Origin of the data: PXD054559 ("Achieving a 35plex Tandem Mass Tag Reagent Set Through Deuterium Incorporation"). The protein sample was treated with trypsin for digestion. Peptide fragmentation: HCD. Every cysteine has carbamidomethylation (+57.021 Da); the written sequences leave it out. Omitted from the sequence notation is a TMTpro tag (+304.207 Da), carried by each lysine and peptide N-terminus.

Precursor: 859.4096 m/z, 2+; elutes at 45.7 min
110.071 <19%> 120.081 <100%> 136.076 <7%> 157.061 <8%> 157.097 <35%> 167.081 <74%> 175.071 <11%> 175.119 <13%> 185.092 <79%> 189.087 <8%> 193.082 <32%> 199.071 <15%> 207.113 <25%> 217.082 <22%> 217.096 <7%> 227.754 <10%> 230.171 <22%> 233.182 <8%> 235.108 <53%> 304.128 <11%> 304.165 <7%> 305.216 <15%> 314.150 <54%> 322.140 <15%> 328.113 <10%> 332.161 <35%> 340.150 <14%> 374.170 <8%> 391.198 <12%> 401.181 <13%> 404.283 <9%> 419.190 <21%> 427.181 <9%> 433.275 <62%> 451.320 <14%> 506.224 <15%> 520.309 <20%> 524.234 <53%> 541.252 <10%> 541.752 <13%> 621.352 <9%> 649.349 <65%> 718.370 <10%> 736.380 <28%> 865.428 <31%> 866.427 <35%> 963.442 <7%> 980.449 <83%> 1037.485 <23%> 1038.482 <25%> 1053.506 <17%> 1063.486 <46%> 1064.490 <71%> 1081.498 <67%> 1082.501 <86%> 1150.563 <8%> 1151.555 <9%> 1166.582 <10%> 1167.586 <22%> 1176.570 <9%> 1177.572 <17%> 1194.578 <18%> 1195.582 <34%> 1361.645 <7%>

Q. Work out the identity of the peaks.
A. y2 +SS at 193.082, y3 +F at 340.150, y4 +S at 427.181, y5 +P at 524.234, b1 +Q at 433.275, b2 +S at 520.309, b3 +E at 649.349, b4 +S at 736.380, b5 +E at 865.428, b6 +D at 980.449, b7 +T at 1081.498, b8 +L at 1194.578, y2-H2O at 175.071, y3-H2O at 322.140, y5-H2O at 506.224, b4-H2O at 718.370, b7-H2O at 1063.486, b8-H2O at 1176.570, b10-NH3 at 1361.645, a3 at 621.352, a7 at 1053.506, a8 at 1166.582, internal-PS-CO at 157.097, internal-PS-H2O at 167.081, internal-PS at 185.092, internal-SE-CO at 189.087, internal-SE-H2O at 199.071, internal-SF-CO at 207.113, internal-SE at 217.082, internal-SF-H2O at 217.096, internal-SF at 235.108, internal-PSF-H2O at 314.150, internal-PSF at 332.161, internal-PSFS at 419.190, imm. F at 120.081, tag ion at 305.216, b5 13C at 866.427, b7 13C at 1082.501

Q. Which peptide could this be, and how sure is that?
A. QSESEDTLPSFSS
Posterior probability: 0.99

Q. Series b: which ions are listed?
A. b1, b2, b3, b4, b5, b6, b7 and b8.

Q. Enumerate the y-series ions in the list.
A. y2, y3, y4 and y5.

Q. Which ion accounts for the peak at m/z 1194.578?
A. What appears at m/z 1194.578 is b8, namely the first 8 residues (QSESEDTL), charge 1+.